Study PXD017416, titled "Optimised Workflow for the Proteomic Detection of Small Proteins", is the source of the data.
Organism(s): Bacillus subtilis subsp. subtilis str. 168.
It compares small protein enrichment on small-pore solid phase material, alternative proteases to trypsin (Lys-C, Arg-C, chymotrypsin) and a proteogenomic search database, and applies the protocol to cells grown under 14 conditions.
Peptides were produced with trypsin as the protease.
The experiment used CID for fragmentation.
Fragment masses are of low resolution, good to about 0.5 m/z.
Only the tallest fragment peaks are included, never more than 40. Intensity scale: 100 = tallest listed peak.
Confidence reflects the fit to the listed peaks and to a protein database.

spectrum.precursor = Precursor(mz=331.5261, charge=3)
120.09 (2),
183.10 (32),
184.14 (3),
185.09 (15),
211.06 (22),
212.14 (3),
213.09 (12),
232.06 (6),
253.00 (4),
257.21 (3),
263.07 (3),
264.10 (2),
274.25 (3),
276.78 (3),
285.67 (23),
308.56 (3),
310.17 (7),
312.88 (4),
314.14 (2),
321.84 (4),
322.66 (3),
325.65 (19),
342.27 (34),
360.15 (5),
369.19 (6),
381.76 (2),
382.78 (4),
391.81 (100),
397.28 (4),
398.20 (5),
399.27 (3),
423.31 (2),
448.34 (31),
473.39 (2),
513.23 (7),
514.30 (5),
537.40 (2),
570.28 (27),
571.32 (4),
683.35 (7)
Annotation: y2 +GR (232.06) | y3 +H (369.19) | y5 +GS (513.23) | y5²⁺ (257.21) | y6 +G (570.28) | y6²⁺ (285.67) | y7 +L (683.35) | y7²⁺ (342.27) | y8²⁺ +V (391.81) | y9²⁺ +L (448.34) | b2 +PL (211.06) | b3 +V (310.17) | b4 +L (423.31) | b6 +GG (537.40) | a2 (183.10) | y3²⁺ or y6-H2O³⁺ (185.09) | precursor-H2O³⁺ (325.65) | y6 isotope (571.32)
Proposed sequence: PLVLGGSHGR
Match probability: 99%
Next best: none found
Elemental formula: C43H73N15O12
Calculated mass: 991.5563 Da
Precursor mass error: +0.2 ppm
Matched intensity: 81%
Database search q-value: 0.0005
Source protein: Cryptic catabolic NAD-specific glutamate dehydrogenase GudB (gudB, P50735)
Residues: 190-199
Measured neutral mass: 991.556 Da